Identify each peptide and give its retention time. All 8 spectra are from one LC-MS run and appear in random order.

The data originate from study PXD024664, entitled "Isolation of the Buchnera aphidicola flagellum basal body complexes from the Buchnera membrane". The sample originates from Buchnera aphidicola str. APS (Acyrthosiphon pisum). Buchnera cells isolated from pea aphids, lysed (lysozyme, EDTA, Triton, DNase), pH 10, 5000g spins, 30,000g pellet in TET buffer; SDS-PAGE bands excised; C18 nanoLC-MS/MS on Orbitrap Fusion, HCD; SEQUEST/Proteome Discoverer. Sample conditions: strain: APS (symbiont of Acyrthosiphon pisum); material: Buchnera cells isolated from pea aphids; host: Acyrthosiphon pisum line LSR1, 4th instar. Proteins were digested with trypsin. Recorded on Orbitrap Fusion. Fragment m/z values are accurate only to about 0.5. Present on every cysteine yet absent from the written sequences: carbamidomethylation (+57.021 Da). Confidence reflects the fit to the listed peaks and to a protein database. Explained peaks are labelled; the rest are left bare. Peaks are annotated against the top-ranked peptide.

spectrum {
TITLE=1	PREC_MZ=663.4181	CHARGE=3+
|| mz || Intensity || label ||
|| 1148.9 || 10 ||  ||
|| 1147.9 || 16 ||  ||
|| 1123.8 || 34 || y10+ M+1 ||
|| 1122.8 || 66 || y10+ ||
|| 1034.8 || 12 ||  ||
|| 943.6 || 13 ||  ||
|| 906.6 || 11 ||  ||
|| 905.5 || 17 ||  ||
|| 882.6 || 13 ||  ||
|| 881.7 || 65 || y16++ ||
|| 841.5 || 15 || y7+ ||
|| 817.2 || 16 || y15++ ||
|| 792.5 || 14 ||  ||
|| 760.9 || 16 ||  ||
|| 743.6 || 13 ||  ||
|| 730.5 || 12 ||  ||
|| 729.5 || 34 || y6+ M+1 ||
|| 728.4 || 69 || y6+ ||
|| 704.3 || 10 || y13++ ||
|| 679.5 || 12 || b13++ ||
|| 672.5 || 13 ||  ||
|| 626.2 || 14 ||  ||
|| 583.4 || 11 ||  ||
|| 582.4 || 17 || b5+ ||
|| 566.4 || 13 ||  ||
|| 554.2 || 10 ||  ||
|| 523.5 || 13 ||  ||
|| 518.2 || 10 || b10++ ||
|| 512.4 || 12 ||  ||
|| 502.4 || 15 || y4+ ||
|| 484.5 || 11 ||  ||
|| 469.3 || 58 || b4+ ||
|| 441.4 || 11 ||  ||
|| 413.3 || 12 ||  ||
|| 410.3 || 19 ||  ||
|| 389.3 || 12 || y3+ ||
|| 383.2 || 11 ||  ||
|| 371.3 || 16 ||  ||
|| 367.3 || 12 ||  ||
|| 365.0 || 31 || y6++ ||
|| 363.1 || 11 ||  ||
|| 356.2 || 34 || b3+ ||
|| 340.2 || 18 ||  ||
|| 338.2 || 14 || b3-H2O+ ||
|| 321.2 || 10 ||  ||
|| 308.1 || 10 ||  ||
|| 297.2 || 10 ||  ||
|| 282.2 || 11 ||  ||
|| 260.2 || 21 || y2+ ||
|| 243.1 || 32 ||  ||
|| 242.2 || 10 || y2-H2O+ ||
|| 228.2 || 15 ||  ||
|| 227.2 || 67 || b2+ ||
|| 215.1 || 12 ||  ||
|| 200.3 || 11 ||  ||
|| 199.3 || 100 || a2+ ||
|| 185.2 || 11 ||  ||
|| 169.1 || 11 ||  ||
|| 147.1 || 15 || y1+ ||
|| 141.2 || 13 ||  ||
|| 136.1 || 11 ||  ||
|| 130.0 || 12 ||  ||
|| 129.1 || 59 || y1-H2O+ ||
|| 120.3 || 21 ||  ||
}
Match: IIELLGVKPAIIPEIEIK (confidence 0.99)
RT: 48.4 min

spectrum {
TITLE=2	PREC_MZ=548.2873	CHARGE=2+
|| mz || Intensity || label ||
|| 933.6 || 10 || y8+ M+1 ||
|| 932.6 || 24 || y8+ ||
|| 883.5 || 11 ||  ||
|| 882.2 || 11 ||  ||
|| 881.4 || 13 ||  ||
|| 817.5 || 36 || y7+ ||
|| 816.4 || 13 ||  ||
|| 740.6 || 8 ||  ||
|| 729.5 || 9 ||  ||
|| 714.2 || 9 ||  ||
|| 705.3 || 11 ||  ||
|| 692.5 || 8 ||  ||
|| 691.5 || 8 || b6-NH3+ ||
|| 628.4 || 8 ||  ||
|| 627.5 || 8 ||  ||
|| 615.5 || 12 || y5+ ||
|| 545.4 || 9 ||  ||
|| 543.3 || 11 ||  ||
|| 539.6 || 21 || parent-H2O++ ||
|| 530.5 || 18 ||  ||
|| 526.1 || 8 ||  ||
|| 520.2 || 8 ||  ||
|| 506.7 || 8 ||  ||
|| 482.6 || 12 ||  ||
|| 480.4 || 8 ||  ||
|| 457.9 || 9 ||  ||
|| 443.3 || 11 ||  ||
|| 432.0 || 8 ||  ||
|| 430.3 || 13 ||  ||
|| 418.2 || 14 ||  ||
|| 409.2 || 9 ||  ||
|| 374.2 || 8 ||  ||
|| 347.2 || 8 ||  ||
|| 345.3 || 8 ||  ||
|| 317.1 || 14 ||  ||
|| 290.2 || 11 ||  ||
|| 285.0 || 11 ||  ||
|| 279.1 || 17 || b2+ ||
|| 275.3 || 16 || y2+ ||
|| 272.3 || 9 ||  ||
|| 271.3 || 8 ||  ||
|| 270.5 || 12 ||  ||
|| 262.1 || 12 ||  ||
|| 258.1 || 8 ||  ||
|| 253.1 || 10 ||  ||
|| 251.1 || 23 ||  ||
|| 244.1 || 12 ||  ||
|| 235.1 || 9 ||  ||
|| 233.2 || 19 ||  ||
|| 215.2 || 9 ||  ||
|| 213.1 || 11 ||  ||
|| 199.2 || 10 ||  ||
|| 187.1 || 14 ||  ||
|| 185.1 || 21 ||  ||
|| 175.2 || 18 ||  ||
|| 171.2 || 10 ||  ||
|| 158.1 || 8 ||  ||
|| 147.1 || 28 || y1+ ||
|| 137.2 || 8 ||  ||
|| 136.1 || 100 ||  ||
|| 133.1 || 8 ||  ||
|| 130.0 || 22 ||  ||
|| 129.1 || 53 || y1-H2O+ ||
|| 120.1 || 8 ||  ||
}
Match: YDSDNLIKK (confidence 0.99)
RT: 15.7 min

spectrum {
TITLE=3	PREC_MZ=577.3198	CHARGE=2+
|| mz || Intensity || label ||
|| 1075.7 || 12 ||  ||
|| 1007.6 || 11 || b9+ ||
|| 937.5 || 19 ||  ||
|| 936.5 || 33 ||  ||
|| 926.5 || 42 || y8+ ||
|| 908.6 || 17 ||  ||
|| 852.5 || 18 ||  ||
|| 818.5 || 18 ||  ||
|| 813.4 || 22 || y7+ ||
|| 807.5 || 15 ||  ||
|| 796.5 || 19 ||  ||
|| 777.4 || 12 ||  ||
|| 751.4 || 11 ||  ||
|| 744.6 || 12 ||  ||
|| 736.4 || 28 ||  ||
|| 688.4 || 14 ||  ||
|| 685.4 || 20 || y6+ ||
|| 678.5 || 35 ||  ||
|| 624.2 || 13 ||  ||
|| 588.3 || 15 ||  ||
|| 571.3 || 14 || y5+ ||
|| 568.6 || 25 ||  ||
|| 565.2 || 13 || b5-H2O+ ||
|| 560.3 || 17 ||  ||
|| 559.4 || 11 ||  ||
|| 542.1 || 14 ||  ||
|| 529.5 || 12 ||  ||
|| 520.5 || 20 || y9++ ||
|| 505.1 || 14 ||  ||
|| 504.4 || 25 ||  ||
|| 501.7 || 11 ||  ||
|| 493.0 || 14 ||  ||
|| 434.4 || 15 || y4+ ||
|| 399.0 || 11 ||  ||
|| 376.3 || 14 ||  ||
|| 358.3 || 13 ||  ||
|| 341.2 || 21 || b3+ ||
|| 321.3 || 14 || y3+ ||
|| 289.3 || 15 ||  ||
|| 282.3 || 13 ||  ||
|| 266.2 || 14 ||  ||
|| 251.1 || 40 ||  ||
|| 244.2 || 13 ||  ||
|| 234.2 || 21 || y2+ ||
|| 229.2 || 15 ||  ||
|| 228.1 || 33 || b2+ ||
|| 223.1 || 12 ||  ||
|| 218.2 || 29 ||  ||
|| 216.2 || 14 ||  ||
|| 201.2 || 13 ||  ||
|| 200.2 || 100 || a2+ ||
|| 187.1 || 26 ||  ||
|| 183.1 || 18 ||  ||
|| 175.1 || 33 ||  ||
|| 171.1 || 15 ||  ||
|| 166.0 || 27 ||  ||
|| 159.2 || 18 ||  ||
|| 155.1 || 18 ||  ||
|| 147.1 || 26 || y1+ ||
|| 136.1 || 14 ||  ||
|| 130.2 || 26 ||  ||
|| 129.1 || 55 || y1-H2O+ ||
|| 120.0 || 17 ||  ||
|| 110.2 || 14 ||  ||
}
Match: NLLQNHLSSK (confidence 0.99)
RT: 17.5 min

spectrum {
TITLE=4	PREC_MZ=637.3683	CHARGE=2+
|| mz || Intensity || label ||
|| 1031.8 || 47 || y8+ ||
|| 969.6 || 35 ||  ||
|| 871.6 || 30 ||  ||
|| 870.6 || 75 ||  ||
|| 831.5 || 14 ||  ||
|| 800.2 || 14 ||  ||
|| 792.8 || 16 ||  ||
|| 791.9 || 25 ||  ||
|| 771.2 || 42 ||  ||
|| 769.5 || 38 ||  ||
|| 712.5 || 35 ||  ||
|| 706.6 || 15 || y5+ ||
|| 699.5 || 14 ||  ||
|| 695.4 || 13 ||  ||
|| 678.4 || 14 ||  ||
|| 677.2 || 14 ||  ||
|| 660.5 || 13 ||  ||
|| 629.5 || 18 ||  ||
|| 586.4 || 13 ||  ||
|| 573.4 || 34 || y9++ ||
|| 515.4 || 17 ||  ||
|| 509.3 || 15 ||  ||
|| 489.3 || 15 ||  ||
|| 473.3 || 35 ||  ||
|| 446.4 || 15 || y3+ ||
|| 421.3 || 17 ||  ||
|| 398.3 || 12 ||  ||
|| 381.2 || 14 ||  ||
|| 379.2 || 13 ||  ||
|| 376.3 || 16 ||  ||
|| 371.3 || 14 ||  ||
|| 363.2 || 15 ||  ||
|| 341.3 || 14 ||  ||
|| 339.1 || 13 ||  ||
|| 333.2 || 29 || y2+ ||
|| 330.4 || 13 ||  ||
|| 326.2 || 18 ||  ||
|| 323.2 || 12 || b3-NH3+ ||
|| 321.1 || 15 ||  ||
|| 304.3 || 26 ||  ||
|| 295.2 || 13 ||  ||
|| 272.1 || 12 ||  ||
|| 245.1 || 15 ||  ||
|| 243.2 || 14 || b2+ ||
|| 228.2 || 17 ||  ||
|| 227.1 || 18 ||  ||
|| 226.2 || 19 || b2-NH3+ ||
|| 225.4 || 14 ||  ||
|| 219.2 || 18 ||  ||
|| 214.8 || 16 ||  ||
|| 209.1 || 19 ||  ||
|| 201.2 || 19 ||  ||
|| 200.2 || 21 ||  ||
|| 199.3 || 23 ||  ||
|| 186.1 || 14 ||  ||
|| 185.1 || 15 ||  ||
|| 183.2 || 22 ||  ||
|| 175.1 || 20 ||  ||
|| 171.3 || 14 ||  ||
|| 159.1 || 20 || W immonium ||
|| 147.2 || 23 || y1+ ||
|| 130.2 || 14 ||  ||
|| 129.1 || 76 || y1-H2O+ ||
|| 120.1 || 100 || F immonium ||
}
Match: KNPLDFILWK (confidence 0.99)
RT: 44.9 min

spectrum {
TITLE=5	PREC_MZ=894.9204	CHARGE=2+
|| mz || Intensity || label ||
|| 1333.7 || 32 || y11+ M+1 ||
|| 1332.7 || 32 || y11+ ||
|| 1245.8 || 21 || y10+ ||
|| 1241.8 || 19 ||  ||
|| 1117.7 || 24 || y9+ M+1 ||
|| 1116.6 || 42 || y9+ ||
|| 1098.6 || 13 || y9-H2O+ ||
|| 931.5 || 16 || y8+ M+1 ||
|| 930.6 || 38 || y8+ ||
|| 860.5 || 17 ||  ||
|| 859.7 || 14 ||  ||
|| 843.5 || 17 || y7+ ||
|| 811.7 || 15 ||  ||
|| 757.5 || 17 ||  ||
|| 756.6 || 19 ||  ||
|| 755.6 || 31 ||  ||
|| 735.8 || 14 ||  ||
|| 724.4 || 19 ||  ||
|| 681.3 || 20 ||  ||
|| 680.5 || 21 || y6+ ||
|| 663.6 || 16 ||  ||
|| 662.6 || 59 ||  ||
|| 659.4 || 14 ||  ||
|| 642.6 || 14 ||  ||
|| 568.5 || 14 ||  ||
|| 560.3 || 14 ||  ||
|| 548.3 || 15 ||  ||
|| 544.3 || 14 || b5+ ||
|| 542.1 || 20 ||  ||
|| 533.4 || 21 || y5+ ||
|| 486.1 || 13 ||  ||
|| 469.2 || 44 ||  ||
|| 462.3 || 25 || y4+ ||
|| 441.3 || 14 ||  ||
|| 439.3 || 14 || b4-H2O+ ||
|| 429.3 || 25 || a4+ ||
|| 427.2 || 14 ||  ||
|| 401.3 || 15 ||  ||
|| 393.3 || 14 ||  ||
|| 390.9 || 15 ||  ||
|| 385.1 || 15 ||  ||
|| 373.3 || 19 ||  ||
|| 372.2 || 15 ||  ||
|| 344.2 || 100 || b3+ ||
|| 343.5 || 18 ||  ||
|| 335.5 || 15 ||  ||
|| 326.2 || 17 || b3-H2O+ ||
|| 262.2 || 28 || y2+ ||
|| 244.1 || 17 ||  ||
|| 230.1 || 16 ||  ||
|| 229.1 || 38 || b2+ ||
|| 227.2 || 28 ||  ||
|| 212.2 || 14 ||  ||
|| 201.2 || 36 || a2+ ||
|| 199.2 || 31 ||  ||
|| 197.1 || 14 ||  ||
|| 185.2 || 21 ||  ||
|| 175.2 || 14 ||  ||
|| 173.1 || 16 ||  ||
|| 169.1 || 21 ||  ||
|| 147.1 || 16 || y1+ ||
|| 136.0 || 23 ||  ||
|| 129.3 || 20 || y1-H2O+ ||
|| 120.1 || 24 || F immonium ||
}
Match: LDDISEWSYFASIDK (confidence 0.99)
RT: 49.6 min

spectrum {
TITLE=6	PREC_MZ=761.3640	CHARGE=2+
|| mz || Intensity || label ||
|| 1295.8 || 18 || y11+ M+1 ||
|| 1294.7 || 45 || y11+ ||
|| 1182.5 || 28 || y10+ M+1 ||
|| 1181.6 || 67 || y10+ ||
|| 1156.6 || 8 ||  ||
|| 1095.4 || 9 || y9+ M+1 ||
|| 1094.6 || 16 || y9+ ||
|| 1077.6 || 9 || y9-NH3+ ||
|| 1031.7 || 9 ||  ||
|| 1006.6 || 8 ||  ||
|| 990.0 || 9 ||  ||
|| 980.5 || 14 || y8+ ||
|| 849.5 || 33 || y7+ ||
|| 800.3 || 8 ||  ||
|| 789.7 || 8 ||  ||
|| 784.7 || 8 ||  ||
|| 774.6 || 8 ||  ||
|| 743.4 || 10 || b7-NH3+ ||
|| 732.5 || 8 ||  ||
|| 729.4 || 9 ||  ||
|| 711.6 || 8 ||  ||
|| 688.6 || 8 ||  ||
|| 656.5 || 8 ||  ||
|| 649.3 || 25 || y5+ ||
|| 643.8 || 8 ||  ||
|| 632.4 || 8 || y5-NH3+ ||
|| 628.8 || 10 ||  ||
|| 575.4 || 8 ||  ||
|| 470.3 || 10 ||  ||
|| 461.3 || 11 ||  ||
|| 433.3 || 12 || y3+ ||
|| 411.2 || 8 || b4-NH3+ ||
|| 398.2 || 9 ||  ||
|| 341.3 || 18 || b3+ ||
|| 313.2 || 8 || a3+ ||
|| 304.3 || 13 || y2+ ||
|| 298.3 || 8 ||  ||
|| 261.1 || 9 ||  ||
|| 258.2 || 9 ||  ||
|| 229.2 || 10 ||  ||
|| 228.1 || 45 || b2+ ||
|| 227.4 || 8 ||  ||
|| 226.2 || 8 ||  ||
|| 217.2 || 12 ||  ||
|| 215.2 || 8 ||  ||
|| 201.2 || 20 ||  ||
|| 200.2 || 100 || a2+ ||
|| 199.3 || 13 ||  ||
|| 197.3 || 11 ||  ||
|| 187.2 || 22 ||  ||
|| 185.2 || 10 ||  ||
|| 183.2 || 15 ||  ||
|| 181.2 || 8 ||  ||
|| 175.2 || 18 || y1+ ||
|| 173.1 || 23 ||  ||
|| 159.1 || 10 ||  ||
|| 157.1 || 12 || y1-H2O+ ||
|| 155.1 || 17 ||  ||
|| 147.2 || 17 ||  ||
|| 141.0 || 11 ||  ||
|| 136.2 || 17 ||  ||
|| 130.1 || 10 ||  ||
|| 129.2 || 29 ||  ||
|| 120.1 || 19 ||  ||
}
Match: NIISNMSISEEER (confidence 0.99)
RT: 31.4 min

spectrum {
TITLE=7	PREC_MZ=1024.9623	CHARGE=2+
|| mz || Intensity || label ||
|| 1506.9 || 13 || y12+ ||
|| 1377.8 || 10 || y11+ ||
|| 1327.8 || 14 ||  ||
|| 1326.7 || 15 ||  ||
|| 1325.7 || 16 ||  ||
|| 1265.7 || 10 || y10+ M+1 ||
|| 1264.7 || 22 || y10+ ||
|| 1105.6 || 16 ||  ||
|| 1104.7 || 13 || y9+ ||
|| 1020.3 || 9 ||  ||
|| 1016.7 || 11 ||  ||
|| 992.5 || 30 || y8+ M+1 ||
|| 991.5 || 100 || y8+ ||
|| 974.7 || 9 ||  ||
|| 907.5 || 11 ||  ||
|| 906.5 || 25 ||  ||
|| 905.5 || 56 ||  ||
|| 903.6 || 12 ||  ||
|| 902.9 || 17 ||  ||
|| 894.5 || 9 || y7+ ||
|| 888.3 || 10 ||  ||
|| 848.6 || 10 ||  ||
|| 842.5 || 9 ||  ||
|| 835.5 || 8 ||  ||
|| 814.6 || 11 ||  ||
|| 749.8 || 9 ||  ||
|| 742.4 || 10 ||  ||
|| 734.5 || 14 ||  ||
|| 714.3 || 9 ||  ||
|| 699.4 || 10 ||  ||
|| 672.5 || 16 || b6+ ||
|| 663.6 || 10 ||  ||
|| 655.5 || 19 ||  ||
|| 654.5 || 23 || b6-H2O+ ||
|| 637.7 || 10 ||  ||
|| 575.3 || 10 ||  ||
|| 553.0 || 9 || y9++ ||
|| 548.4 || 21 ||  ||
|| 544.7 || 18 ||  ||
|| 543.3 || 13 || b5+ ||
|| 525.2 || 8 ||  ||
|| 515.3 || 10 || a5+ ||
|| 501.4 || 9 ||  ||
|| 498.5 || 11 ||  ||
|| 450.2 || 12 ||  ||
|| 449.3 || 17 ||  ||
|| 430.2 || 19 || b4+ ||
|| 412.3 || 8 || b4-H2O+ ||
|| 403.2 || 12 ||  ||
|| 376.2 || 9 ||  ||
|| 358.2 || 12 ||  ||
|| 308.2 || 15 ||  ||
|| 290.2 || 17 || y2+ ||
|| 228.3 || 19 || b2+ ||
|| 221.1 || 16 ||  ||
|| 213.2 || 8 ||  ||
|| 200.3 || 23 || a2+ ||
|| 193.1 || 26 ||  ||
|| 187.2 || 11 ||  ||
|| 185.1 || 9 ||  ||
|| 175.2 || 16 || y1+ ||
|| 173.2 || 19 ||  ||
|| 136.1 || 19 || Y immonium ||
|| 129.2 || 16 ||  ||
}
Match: NLSDIEICIPHCGYSDR (confidence 0.99)
RT: 36.2 min

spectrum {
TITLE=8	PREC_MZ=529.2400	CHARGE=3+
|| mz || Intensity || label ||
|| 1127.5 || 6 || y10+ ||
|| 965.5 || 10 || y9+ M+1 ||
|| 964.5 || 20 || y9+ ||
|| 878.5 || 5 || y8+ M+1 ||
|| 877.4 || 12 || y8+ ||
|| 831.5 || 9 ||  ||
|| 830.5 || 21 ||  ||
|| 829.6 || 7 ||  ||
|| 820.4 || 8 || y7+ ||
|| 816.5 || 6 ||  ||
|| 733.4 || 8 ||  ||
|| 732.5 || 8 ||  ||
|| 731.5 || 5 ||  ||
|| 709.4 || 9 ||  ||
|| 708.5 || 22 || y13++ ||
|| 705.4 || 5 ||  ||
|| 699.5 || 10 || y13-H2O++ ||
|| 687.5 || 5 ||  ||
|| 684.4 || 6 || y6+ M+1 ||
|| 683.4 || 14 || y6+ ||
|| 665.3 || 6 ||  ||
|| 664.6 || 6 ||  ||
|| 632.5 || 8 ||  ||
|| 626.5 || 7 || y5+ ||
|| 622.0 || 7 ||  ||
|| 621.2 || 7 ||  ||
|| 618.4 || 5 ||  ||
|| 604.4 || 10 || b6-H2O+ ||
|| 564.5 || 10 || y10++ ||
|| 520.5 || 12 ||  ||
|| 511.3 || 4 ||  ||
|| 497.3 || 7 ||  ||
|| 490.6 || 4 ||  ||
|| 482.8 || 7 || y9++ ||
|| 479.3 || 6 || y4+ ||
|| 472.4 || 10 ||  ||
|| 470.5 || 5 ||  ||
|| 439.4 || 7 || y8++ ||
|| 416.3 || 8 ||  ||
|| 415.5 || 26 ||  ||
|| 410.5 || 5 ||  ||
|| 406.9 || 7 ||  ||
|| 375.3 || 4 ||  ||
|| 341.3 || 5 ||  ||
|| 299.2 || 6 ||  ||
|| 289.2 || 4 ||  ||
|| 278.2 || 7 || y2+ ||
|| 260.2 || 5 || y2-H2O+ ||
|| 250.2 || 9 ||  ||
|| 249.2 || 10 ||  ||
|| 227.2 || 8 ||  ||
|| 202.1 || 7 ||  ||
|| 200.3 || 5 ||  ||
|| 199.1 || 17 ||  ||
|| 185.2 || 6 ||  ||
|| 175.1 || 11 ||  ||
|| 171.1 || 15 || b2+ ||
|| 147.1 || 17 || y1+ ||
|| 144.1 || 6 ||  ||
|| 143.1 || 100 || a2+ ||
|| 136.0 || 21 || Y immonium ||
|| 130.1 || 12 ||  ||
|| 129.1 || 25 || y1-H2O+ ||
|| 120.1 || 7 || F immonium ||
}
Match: GISSNYSGHGFSNMK (confidence 0.99)
RT: 20.1 min